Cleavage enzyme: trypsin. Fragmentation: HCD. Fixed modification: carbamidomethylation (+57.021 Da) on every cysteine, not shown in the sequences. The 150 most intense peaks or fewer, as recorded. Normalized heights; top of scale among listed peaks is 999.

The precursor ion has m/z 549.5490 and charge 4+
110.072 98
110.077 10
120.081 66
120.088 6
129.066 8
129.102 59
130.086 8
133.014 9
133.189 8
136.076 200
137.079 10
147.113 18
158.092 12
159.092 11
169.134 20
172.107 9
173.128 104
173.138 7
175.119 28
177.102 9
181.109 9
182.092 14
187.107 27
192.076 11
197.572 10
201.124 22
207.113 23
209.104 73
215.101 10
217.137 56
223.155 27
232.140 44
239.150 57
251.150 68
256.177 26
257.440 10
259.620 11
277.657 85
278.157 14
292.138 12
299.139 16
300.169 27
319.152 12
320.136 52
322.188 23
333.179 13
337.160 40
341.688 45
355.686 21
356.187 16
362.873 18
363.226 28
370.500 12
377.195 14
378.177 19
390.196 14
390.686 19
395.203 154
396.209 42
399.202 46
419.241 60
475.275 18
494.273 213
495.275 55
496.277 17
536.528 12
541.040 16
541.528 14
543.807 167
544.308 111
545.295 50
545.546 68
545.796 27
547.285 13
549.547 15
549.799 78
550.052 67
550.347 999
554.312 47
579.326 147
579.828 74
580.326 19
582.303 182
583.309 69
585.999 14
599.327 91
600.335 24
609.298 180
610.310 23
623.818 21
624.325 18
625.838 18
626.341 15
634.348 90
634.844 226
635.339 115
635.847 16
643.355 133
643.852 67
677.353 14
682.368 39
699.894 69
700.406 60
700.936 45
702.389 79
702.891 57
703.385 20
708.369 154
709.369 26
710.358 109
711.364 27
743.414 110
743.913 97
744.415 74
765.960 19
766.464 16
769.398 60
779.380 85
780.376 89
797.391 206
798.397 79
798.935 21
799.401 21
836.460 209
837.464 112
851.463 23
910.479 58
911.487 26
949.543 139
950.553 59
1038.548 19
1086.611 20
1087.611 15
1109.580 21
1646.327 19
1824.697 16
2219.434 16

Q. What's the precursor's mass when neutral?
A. 2194.167 Da, from (m/z − 1.00728) × 4.

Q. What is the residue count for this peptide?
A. 18 amino acid residues.

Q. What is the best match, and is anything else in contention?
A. VRYYQSLQAHLKVDVYGR (near certain, 99%)

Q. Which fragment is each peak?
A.
- 110.072: H immonium
- 120.081: b2-NH3 2+
- 136.076: Y immonium
- 137.079: Y immonium 13C
- 158.092: y1-NH3
- 173.128: SL-CO internal
- 175.119: y1
- 181.109: AH-CO internal
- 187.107: VD-CO internal
- 201.124: SL internal
- 209.104: AH internal
- 215.101: VD internal
- 223.155: HL-CO internal
- 232.140: y2
- 239.150: b2-NH3
- 251.150: HL internal
- 256.177: b2
- 322.188: AHL internal
- 337.160: QAH internal
- 355.686: b5 2+
- 356.187: b5 2+ 13C
- 362.873: y9 3+
- 377.195: y3-H2O
- 378.177: y3-NH3
- 390.196: b6-H2O 2+
- 390.686: b6-NH3 2+
- 395.203: y3
- 396.209: y3 13C
- 399.202: b6 2+
- 419.241: b3
- 475.275: y8 2+
- 494.273: y4
- 495.275: y4 13C
- 496.277: y4 13C2
- 543.807: y9 2+
- 544.308: y9 2+ 13C
- 545.295: parent-NH3 4+
- 545.546: parent-NH3 4+ 13C
- 545.796: parent-NH3 4+ 13C2
- 549.547: parent 4+
- 554.312: a4
- 579.326: y10 2+
- 579.828: y10 2+ 13C
- 580.326: y10 2+ 13C2
- 582.303: b4
- 583.309: b4 13C
- 609.298: y5
- 623.818: b10 2+
- 624.325: b10 2+ 13C
- 634.348: y11-H2O 2+
- 634.844: y11-NH3 2+
- 643.355: y11 2+
- 643.852: y11 2+ 13C
- 682.368: a5
- 699.894: y12 2+
- 708.369: y6
- 709.369: y6 13C
- 710.358: b5
- 711.364: b5 13C
- 743.414: y13 2+
- 743.913: y13 2+ 13C
- 744.415: y13 2+ 13C2
- 769.398: a6
- 779.380: b6-H2O
- 780.376: b6-NH3
- 797.391: b6
- 798.397: b6 13C
- 798.935: y14-NH3 2+
- 799.401: b6 13C2
- 836.460: y7
- 837.464: y7 13C
- 851.463: b14 2+
- 910.479: b7
- 911.487: b7 13C
- 949.543: y8
- 950.553: y8 13C
- 1038.548: b8
- 1086.611: y9
- 1087.611: y9 13C
- 1109.580: b9

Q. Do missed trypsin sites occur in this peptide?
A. The sequence shows 2: after R2 and K12.

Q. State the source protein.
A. 3-galactosyl-N-acetylglucosaminide 4-alpha-L-fucosyltransferase FUT3 (FUT3, P21217), residues 207 to 224; it is shared, with other genes numbering 2.

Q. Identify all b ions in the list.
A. b2, b3, b4, b5, b6, b7, b8, b9, b10 and b14.